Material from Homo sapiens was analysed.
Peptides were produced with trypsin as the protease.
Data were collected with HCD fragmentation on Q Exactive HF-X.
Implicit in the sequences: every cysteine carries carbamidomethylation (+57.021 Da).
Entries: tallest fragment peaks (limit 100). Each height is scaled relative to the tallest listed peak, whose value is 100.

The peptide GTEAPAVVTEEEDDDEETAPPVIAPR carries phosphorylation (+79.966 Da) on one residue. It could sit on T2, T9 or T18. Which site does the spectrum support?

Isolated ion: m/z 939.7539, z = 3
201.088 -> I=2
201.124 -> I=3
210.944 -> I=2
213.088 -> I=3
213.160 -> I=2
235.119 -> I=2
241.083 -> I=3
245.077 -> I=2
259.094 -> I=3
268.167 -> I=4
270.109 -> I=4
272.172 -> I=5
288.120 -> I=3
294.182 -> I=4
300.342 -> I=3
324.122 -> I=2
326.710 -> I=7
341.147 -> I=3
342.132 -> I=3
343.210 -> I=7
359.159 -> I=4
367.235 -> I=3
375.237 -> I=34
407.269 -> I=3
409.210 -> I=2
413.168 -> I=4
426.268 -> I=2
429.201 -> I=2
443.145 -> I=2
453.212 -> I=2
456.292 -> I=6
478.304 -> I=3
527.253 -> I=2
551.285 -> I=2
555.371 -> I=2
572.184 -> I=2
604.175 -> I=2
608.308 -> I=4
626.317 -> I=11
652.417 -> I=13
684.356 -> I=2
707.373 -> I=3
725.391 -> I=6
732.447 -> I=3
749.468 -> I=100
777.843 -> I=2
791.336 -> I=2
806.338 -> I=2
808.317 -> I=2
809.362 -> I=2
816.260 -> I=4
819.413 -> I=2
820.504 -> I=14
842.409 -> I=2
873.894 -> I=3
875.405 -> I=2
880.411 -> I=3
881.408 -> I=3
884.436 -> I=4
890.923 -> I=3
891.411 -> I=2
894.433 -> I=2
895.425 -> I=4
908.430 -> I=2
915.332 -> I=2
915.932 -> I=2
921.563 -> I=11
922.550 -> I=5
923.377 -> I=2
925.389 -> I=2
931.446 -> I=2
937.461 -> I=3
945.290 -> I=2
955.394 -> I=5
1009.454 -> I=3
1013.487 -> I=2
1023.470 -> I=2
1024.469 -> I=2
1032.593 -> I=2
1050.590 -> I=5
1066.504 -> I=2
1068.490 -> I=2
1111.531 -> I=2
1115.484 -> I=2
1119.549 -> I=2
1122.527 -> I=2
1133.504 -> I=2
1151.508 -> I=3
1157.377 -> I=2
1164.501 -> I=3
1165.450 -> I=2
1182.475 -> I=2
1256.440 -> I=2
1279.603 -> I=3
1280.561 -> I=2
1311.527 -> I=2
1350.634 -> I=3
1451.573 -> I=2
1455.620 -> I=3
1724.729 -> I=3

Ion(s) b4 at 359.159, b7 at 626.317 and b8 at 725.391: match for T9, no match for T2. A fit to y9 at 921.563, y10 at 1050.590 and b11 at 1164.501 is obtained with T9 and not with T18. GTEAPAVVT[Phospho]EEEDDDEETAPPVIAPR, with T9 as the site.

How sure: 99%
Peaks accounted for:
y7	749.468
y7^2	375.237
y8	820.504
y6	652.417
y9	921.563
b7	626.317
y3	343.210
y6^2	326.710
b8	725.391
y4	456.292
y2	272.172
y10	1050.590
internal PAV	268.167
b3-18	270.109
b4	359.159
internal PPV	294.182
b7-18	608.308
b10-98	937.461
internal EE	259.094
b8-18	707.373
b3	288.120
internal PPVIA	478.304
b4-18	341.147
b11	1164.501
internal PPVI	407.269
internal PAVV	367.235
y7-17	732.447
internal EE-18	241.083
y5	555.371
internal ED	245.077
internal VI	213.160
internal EA	201.088
b6	527.253
b11-98	1066.504
y10-18	1032.593